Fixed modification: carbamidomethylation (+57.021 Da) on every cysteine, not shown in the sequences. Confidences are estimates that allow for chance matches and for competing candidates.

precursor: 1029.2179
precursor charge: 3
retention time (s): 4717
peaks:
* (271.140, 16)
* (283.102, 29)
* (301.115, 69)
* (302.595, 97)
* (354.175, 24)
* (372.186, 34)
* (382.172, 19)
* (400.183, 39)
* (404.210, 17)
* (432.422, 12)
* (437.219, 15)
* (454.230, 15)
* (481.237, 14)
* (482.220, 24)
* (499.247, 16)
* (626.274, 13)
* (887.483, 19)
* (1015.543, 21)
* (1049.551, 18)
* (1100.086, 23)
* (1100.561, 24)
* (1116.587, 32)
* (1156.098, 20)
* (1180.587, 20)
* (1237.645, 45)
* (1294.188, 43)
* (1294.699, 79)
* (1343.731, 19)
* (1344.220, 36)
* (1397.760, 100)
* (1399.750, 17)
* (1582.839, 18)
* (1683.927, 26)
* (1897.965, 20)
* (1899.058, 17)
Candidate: EGNVVLFQTTVVDTGKPAITGAGAELLEGAK (good, 90%)
Molecular formula: C136H225N35O46
Theoretical neutral mass: 3084.6343 Da
Error: -0.8 ppm
Explained intensity: 65%
Backbone bonds with an ion: 10 of 30
Residues whose order the peaks leave open: E1-N3, F7-D13, T14-K16, P17-I19, G21-A22, G23-L27, E28-K31
Peak annotations: 404.210 = y4 | 887.483 = y9 | 1015.543 = y11 | 1116.587 = y12 | 1397.760 = y15 | 1683.927 = y18 | 1237.645 = y25 2+ | 1294.188 = y26 2+ | 1343.731 = y27 2+ | 301.115 = b3 | 400.183 = b4 | 499.247 = b5 | 1100.086 = b22 2+ | 283.102 = b3-H2O | 382.172 = b4-H2O | 481.237 = b5-H2O | 482.220 = b5-NH3 | 372.186 = a4 | 271.140 = internal GNV | 1294.699 = y26 2+ M+1

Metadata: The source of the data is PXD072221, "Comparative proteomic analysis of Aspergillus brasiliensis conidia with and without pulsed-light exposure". Source organism: Aspergillus brasiliensis CBS 101740. Sample details: strain: CBS 101740; material: conidia; treatment: untreated control; dose: 0 J/cm2. Peptides were generated by digestion with trypsin. Mass spectrometer: Q Exactive HF.